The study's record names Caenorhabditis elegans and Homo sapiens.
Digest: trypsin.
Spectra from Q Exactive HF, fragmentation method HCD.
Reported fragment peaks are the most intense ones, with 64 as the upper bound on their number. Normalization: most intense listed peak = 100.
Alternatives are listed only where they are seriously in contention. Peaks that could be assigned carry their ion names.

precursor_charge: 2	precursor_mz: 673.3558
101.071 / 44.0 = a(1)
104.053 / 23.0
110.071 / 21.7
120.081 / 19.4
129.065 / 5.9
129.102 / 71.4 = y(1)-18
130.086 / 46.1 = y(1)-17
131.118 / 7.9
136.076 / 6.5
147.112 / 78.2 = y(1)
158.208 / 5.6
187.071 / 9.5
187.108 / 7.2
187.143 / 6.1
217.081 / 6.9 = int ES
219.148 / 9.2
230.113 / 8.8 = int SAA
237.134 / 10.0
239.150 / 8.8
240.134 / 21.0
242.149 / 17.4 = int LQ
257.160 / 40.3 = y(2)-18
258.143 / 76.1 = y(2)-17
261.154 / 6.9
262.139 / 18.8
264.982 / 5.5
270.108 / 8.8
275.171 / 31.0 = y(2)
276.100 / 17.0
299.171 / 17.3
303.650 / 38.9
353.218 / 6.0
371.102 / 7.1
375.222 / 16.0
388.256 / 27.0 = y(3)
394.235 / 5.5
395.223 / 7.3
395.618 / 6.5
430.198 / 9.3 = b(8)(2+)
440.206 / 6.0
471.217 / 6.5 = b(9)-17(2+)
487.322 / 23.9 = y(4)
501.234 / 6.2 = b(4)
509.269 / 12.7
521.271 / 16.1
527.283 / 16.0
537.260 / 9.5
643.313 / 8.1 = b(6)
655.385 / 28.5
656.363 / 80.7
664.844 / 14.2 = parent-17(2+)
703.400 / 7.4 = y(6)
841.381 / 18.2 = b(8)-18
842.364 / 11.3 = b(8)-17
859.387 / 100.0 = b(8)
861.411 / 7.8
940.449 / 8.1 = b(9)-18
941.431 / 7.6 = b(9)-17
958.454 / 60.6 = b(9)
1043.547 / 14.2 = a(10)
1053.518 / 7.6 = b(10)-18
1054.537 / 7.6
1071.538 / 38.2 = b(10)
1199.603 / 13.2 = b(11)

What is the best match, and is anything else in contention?
QRESAATDVLQK
Confidence in the match: 99%

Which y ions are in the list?
y1, y2, y3, y4 and y6.

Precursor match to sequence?
The calculated m/z is 673.3571, so the error is -2.0 ppm.